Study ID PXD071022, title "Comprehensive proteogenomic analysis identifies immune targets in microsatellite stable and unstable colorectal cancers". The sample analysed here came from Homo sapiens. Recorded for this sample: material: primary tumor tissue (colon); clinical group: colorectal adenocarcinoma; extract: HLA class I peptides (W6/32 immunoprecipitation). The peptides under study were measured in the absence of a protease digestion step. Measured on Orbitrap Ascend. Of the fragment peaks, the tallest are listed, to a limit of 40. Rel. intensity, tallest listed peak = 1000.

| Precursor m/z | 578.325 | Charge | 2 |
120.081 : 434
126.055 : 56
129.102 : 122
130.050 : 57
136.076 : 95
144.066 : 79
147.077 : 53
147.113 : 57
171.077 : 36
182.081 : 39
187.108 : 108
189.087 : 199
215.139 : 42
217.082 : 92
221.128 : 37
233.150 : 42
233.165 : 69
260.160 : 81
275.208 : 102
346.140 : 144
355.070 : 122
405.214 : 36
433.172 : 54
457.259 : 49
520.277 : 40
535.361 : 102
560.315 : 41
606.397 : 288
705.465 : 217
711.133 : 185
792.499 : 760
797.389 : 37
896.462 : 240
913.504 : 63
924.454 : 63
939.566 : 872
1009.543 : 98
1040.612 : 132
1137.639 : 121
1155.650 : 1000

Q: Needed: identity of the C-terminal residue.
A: Residue: lysine (K).

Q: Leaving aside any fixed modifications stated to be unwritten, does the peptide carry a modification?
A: No, none to report.

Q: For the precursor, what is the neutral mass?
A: A neutral mass of 1154.635 Da follows from (m/z − 1.00728) × 2.

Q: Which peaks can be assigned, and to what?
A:
147.11 → y1 +K
275.21 → y2 +K
535.36 → y4 +FI
606.40 → y5 +A
705.47 → y6 +V
792.50 → y7 +S
939.57 → y8 +F
1040.61 → y9 +T
217.08 → b2 +DT
1009.54 → b9
129.10 → y1-H2O
346.14 → b3-H2O
433.17 → b4-H2O
189.09 → a2
187.11 → int SV
405.21 → int FSVA
120.08 → Imm-F

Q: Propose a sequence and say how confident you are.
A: DTFSVAFIKK
Confidence: confident

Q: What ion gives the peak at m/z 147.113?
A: The ion y1 gives the peak at m/z 147.113; it corresponds to the last residue (K), charge 1+.

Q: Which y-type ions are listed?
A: y1, y2, y4, y5, y6, y7, y8 and y9.

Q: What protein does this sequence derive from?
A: Engulfment and cell motility protein 1 (ELMO1, Q92556), residues 174 to 183.

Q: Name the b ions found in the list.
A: b2 and b9.